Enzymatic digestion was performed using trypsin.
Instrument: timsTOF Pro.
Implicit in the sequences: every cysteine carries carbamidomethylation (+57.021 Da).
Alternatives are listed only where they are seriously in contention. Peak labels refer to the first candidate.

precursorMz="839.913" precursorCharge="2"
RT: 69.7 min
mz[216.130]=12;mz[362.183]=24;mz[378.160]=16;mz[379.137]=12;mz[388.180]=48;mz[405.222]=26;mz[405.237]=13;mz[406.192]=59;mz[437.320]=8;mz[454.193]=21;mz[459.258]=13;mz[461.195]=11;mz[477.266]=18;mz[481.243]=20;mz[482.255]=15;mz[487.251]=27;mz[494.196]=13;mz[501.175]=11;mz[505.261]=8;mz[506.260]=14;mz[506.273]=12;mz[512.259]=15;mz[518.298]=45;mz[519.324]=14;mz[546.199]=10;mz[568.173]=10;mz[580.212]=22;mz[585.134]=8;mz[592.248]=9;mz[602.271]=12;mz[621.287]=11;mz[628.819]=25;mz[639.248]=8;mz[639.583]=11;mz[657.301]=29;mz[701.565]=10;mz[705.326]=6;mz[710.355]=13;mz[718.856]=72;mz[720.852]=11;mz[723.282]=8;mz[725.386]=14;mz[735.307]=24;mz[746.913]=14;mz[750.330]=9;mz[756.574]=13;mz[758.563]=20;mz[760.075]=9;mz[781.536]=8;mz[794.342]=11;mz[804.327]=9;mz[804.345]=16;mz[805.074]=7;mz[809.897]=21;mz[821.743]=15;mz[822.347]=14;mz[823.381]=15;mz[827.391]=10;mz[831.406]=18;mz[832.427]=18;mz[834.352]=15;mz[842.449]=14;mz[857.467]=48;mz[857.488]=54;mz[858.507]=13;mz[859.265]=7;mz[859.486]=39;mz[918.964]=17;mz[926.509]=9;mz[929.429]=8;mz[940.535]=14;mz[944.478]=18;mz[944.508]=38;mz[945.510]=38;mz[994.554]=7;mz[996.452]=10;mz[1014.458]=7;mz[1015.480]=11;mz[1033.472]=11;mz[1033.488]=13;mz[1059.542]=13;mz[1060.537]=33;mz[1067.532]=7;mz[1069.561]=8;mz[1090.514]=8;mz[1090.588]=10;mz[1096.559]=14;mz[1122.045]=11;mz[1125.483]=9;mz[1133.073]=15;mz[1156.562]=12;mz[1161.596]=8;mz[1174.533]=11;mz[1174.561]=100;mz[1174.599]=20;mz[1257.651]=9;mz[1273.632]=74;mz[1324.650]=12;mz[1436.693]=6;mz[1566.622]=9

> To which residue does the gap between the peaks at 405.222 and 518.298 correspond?
The peaks are 113.076 apart, matching leucine or isoleucine (L/I) with residue mass 113.084.

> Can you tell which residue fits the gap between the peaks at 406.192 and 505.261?
Spacing 99.069 -> valine (V), residue mass 99.068.

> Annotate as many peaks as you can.
405.22: y3 | 518.30: y4 | 857.49: y7 | 944.51: y8 | 1059.54: y9 | 1174.56: y10 | 1273.63: y11 | 1436.69: y12 | 718.86: y12++ | 406.19: b3 | 505.26: b4 | 735.31: b6 | 822.35: b7 | 926.51: y8-H2O | 1156.56: y10-H2O | 628.82: y11-NH3++ | 388.18: b3-H2O | 487.25: b4-H2O | 602.27: b5-H2O | 804.35: b7-H2O | 1014.46: b9-H2O | 477.27: a4 | 794.34: a7 | 831.41: p-NH3++ | 378.16: internal-YVD | 945.51: y8 iso1

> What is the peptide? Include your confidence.
1. ELYVDDSPLELMVR (99%)